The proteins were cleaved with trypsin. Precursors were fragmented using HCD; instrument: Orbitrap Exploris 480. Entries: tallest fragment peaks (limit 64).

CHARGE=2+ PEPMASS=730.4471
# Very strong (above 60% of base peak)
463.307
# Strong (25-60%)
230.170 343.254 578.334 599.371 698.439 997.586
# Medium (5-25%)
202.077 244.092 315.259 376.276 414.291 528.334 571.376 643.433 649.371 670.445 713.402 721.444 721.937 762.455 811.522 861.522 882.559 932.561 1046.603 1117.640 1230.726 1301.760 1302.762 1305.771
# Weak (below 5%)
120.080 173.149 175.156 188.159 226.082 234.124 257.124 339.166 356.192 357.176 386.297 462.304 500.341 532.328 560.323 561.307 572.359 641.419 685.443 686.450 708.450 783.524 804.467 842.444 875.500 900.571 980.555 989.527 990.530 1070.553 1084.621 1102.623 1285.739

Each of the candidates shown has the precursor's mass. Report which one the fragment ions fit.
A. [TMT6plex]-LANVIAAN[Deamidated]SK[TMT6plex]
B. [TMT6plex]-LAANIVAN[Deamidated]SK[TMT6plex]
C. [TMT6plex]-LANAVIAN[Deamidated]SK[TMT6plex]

The answer is C. Matching the b and y ions to the spectrum gives 14 for A, 14 for B and 18 for C.

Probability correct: 0.99
Marked peaks: 230.170 tag ion; 257.124 int ANA; 315.259 a1; 343.254 b1; 356.192 int ANAV; 376.276 y1; 386.297 a2; 414.291 b2; 463.307 y2; 500.341 a3; 528.334 b3; 560.323 y3-H2O; 561.307 y3-NH3; 571.376 a4; 578.334 y3; 599.371 b4; 649.371 y4; 670.445 a5; 698.439 b5; 721.444 precursor-H2O 2+; 721.937 precursor-NH3 2+; 762.455 y5; 783.524 a6; 811.522 b6; 861.522 y6; 882.559 b7; 932.561 y7; 980.555 b8-NH3; 997.586 b8; 1046.603 y8; 1084.621 b9; 1117.640 y9